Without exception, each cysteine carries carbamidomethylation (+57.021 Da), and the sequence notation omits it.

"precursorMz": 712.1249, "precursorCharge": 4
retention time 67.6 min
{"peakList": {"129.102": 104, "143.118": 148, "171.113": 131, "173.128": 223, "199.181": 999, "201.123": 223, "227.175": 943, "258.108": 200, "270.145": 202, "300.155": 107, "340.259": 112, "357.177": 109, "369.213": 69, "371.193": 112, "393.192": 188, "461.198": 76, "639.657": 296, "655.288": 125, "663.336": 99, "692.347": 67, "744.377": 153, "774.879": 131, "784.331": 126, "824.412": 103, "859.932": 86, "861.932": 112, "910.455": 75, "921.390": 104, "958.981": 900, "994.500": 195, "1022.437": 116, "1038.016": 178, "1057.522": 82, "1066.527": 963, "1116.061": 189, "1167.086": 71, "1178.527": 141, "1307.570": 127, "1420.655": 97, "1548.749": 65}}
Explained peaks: AV-28 internal (143.118); AV internal (171.113); LS-28 internal (173.128); a2 (199.181); LS internal (201.123); b2 (227.175); APT internal (270.145); IEG internal (300.155); b3 (340.259); SAPT internal (357.177); PTAV internal (369.213); y3 (393.192); y7(2+) (461.198); y17(3+) (639.657); y5 (655.288); y18(3+) (663.336); y19(3+) (692.347); y21(3+) (744.377); y13(2+) (774.879); y6 (784.331); y14(2+) (824.412); y15(2+) (859.932); y16(2+) (910.455); y7 (921.390); y17(2+) (958.981); y18(2+) (994.500); y8 (1022.437); y19(2+) (1038.016); y20-18(2+) (1057.522); y20(2+) (1066.527); y21(2+) (1116.061); y10 (1178.527); y11 (1307.570); y12 (1420.655); y13 (1548.749)
Candidate peptides:
* LLLSSTVGSAPTAVKIEGVTHEFDSMR (very high, 99%)
Theoretical neutral mass: 2844.4691 Da
Precursor mass error: +0.5 ppm
Matched intensity: 93%
Bonds covered: 19 of 26
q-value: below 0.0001
Precursor neutral mass: 2844.470 Da
Order taken from the database: S4-T6, G18-V19, F23-D24, S25-R27

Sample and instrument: Species listed for the study: Sulfurospirillum multivorans and Sulfurospirillum cavolei NBRC 109482. Recorded for this sample: material: cells; extract: crude extract, short SDS gel cleanup. Protease for the digest: trypsin. The peptide ions were fragmented by HCD; the mass spectrometer was Orbitrap Fusion.